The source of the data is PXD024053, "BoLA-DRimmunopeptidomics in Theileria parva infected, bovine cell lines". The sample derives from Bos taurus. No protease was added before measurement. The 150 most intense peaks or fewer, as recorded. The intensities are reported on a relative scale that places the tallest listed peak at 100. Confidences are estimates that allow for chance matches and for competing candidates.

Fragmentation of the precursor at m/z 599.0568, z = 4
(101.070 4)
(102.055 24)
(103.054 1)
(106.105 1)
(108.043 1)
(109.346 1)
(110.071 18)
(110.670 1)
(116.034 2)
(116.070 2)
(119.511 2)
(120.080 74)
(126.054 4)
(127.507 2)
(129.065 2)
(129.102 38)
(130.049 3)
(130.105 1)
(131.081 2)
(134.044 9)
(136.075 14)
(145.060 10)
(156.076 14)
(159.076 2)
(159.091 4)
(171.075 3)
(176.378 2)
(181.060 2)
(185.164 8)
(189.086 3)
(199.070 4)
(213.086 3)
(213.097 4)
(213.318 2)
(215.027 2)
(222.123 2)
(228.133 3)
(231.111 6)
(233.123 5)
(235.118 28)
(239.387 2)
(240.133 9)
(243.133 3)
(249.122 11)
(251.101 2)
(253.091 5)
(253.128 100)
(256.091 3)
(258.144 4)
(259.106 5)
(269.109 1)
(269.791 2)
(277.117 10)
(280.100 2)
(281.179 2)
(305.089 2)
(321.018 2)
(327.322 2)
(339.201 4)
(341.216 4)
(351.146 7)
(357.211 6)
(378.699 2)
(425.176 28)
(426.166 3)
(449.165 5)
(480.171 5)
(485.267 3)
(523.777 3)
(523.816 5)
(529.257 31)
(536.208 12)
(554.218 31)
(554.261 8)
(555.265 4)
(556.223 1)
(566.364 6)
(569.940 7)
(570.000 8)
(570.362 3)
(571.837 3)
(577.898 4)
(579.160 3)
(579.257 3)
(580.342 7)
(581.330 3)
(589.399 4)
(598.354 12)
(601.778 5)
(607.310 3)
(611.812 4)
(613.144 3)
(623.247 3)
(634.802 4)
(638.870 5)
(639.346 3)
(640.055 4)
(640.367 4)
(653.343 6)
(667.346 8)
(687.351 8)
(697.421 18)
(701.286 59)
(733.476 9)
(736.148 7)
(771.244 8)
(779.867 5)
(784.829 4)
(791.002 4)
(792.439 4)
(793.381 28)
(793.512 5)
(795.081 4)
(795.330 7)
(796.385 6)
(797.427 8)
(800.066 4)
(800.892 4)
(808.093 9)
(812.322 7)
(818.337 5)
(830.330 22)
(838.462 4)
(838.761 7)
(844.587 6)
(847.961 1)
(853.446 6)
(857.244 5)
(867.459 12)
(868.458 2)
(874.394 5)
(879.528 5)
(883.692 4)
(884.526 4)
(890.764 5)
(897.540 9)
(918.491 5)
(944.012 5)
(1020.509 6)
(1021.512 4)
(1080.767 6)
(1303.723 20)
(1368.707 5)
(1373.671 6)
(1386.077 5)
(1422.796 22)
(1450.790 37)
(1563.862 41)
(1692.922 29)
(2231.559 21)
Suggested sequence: EKVQIVSIKDYFLEFEGDPH - confident, 98%
Mods: none; Molecular formula: C111H165N25O34; Calculated monoisotopic mass: 2392.1951 Da; Error: +1.3 ppm; Share of listed intensity explained: 56%; Neutral mass: 2392.198 Da; Order not fixed by the main ion series: E1-K2, I5-V6, S7-I8, K9-Y11, G17-D18
Ions assigned: 101.070 is imm. Q | 102.055 is a1 | 110.071 is imm. H | 120.080 is imm. F | 136.075 is imm. Y | 156.076 is y1 | 213.086 is int. DP | 228.133 is int. VQ | 235.118 is y2-H2O | 240.133 is b2-H2O | 243.133 is int. LE | 249.122 is int. EF-CO | 253.128 is y2 | 258.144 is b2 | 259.106 is int. EF-H2O | 277.117 is int. EF | 339.201 is b3-H2O | 341.216 is int. VQI | 351.146 is y6^2+ | 357.211 is b3 | 425.176 is y4 | 426.166 is int. DYF | 449.165 is int. FEGD | 485.267 is b4 | 536.208 is y5-H2O | 554.218 is y5 | 554.261 is int. KDYF | 555.265 is int. KDYF isotope | 580.342 is b5-H2O | 581.330 is b5-NH3 | 697.421 is b6 | 701.286 is y6 | 812.322 is y7-H2O | 830.330 is y7 | 879.528 is b8-H2O | 897.540 is b8 | 1303.723 is b11 | 1422.796 is a12 | 1450.790 is b12 | 1563.862 is b13 | 1692.922 is b14